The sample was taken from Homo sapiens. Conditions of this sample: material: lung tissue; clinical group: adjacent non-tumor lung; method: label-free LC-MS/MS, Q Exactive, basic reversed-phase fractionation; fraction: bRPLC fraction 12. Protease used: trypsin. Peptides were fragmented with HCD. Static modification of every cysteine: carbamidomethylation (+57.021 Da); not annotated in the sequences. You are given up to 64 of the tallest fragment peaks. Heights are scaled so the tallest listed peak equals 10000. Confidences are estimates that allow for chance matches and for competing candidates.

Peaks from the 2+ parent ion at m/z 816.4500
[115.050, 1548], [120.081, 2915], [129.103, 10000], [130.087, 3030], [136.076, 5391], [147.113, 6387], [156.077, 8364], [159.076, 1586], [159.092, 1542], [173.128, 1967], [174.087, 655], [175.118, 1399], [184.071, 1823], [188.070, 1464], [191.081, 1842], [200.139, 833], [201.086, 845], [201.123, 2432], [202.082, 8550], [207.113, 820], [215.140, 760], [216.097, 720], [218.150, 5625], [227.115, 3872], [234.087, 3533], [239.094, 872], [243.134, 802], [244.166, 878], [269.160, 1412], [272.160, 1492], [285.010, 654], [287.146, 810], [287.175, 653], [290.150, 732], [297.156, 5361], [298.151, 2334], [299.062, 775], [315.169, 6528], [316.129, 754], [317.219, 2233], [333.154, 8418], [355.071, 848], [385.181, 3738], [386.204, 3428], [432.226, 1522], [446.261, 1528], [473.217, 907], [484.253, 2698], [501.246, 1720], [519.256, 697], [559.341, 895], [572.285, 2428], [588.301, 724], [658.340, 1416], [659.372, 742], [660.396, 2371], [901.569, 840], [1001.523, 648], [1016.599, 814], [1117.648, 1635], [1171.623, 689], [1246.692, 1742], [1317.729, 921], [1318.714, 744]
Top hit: [Carbamyl]-ASLAETDKITLEVAK (0.99)
Modified residues: carbamylation on the N-terminus | Calculated mass: 1630.8778 Da | Error: +4.7 ppm | Backbone bonds with an ion: 13 of 14 | Taxon: Homo sapiens | Residues the ladder does not order: K8-I9
Ion assignments: 115.050 b1, 129.103 y1-H2O, 130.087 y1-NH3, 147.113 y1, 174.087 a2, 184.071 b2-H2O, 200.139 y2-H2O, 201.086 internal-AE, 201.123 y2-NH3, 202.082 b2, 215.140 internal-IT, 218.150 y2, 243.134 internal-LE, 272.160 internal-SLA, 287.175 a3, 297.156 b3-H2O, 315.169 b3, 317.219 y3, 386.204 b4, 446.261 y4, 559.341 y5, 658.340 b12^2+, 659.372 y12^2+, 660.396 y6, 901.569 y8, 1016.599 y9, 1117.648 y10, 1246.692 y11, 1317.729 y12